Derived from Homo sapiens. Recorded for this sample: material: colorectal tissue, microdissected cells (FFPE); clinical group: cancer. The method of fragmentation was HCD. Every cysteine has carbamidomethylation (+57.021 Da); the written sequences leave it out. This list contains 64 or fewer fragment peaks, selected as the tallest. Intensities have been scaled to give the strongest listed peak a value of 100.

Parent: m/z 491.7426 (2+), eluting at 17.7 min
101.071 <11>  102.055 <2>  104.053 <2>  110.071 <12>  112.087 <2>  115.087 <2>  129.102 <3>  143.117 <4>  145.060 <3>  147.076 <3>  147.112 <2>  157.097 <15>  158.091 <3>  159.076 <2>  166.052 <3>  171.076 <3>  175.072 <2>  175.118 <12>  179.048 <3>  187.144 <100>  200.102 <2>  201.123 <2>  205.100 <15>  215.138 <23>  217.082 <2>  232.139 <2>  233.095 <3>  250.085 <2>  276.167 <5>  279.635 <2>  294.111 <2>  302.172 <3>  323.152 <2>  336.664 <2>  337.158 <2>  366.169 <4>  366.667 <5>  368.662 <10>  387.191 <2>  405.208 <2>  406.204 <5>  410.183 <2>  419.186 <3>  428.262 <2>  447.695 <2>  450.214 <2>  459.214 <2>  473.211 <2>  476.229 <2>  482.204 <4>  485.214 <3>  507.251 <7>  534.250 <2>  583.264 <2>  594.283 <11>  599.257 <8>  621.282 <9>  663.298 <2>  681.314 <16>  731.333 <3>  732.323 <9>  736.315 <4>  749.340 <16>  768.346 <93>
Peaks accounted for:
175.12,y1
232.14,y2
406.20,y4
507.25,y5
594.28,y6
681.31,y7
768.35,y8
215.14,b2
302.17,b3
476.23,b5
158.09,y1-NH3
663.30,y7-H2O
187.14,a2
145.06,internal-SG
147.08,internal-SS-CO
175.07,internal-SS
201.12,internal-LS
112.09,Imm-R-NH3
Rank 1: TLSSSTSSGR
Est. probability: 99%
Molecular formula: C37H67N13O18
Matched intensity: 59%
Bonds covered: 7 of 9
From protein: Ubiquitin-associated protein 2-like (UBAP2L, Q14157)
Organism: Homo sapiens
Precursor neutral mass: 981.471 Da
Residues the ladder does not order: T1-L2